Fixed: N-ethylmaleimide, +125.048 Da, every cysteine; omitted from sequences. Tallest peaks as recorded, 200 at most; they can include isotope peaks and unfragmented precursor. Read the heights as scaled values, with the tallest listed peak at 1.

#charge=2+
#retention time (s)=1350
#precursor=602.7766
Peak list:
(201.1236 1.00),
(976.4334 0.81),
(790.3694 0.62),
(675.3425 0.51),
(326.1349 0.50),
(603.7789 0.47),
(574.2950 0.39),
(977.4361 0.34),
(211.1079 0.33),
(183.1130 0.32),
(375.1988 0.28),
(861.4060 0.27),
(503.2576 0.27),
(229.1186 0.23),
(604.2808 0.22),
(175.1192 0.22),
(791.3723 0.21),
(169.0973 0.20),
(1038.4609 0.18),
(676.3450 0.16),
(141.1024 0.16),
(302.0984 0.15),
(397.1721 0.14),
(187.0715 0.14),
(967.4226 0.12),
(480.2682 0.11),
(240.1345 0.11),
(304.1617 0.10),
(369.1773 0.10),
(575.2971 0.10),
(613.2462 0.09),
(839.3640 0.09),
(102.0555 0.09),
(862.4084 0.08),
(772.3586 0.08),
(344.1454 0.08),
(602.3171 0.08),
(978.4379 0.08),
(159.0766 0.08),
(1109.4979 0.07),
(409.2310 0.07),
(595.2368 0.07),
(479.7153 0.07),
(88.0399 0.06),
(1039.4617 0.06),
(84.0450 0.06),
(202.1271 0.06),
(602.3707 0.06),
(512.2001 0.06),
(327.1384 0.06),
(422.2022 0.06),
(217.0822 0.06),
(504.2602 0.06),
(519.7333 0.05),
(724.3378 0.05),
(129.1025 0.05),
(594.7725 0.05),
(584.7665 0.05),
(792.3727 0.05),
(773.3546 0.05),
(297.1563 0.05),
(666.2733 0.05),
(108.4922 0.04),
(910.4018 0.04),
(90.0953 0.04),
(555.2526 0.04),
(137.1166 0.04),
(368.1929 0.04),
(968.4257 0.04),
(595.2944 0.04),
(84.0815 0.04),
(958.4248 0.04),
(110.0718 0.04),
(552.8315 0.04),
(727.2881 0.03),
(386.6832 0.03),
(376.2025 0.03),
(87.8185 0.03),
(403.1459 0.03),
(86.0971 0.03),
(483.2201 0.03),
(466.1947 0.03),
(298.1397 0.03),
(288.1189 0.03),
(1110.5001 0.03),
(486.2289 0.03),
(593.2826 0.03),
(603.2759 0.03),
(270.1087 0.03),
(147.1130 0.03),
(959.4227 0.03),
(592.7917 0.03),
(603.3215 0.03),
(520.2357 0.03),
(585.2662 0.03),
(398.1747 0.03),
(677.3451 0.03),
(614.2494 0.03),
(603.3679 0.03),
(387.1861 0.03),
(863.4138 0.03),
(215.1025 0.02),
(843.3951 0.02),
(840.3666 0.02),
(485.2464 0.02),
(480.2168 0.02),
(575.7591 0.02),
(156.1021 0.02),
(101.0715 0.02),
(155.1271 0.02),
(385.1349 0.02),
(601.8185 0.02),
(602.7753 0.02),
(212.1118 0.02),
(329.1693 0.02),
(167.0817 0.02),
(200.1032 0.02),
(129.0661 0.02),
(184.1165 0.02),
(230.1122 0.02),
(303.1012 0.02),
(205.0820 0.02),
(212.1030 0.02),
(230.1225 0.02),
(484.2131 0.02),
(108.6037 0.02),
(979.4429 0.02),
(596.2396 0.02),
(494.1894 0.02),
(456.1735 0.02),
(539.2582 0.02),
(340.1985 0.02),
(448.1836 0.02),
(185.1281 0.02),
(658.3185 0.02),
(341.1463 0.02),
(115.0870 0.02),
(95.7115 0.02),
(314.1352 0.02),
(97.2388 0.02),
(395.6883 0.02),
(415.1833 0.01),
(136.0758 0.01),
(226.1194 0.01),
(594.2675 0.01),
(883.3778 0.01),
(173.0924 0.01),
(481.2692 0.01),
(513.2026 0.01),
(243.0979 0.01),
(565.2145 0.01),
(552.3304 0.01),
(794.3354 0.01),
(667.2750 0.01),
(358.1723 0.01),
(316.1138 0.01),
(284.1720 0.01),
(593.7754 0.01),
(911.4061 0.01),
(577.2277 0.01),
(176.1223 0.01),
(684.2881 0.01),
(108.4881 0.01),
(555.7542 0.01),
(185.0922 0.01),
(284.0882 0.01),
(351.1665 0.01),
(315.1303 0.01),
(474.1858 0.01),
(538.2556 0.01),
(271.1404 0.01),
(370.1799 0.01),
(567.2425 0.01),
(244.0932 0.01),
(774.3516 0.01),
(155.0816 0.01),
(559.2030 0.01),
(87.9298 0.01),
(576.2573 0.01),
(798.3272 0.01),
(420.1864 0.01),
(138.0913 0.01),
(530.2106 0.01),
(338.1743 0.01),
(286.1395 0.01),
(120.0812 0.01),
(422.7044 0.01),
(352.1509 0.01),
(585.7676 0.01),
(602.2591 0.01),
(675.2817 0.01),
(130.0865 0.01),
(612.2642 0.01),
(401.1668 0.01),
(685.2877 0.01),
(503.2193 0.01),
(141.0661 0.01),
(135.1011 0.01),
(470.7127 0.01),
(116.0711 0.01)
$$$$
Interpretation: EVDADTAQAER
Certainty: 0.99
Modified residues: none
Error: +1.6 ppm
Explained intensity: 65%
Cleavages seen: 10 of 10
From protein: Glucosidase 2 subunit beta (GCS2beta, Q9VJD1)
Protein positions: 214-224
Precursor neutral mass: 1203.539 Da
Residues whose order the peaks leave open: none
Marked peaks:
201.1236 → a2
976.4334 → y9
790.3694 → y7
675.3425 → y6
326.1349 → b3-H2O
574.2950 → y5
977.4361 → y9 isotope
211.1079 → b2-H2O
375.1988 → y3
861.4060 → y8
503.2576 → y4
229.1186 → b2
175.1192 → y1
791.3723 → y7 isotope
676.3450 → y6 isotope
302.0984 → internal-DAD
397.1721 → b4-H2O
187.0715 → internal-DA
304.1617 → y2
575.2971 → y5 isotope
613.2462 → b6-H2O
102.0555 → a1
862.4084 → y8 isotope
772.3586 → y7-H2O
344.1454 → b3
978.4379 → y9 2nd isotope
159.0766 → internal-DA-CO
479.7153 → y9-H2O²⁺
88.0399 → imm D
84.0450 → imm E-H2O
202.1271 → a2 isotope
512.2001 → b5-H2O
327.1384 → b3-H2O isotope
422.2022 → y8-H2O²⁺
217.0822 → internal-DT
504.2602 → y4 isotope
792.3727 → y7 2nd isotope
958.4248 → y9-H2O
386.6832 → y7-H2O²⁺
376.2025 → y3 isotope
403.1459 → internal-DADT
288.1189 → internal-ADT
486.2289 → y4-NH3
603.2759 → prec²⁺ isotope
270.1087 → internal-ADT-H2O
959.4227 → y9-H2O isotope
398.1747 → b4-H2O isotope
677.3451 → y6 2nd isotope
614.2494 → b6-H2O isotope
387.1861 → a4
863.4138 → y8 2nd isotope
215.1025 → internal-VD
843.3951 → y8-H2O
485.2464 → y4-H2O
480.2168 → y9-H2O²⁺ isotope
101.0715 → imm Q
602.7753 → prec²⁺
212.1118 → b2-H2O isotope
329.1693 → y6-H2O²⁺
200.1032 → internal-AQ
303.1012 → internal-DAD isotope
230.1225 → b2 isotope
979.4429 → y9 3rd isotope
658.3185 → y6-NH3
395.6883 → y7²⁺
415.1833 → b4
594.2675 → prec-NH3²⁺
883.3778 → b9-H2O
173.0924 → internal-TA
513.2026 → b5-H2O isotope
358.1723 → y3-NH3
593.7754 → prec-H2O²⁺
176.1223 → y1 isotope
684.2881 → b7-H2O
538.2556 → y10²⁺
271.1404 → internal-AQA
155.0816 → internal-TA-H2O
530.2106 → b5
338.1743 → y6²⁺
286.1395 → internal-VDA
422.7044 → y8-H2O²⁺ isotope
401.1668 → internal-VDAD
685.2877 → b7-H2O isotope

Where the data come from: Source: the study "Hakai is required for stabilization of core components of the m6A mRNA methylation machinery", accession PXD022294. Source species: Drosophila melanogaster. Sample conditions: strain: S2R+; material: cells; silac mix: Hakai knockdown (heavy) vs lacZ control knockdown (light), forward. Protein digestion was performed with trypsin. Tandem mass spectra were obtained on Q Exactive Plus by means of HCD fragmentation.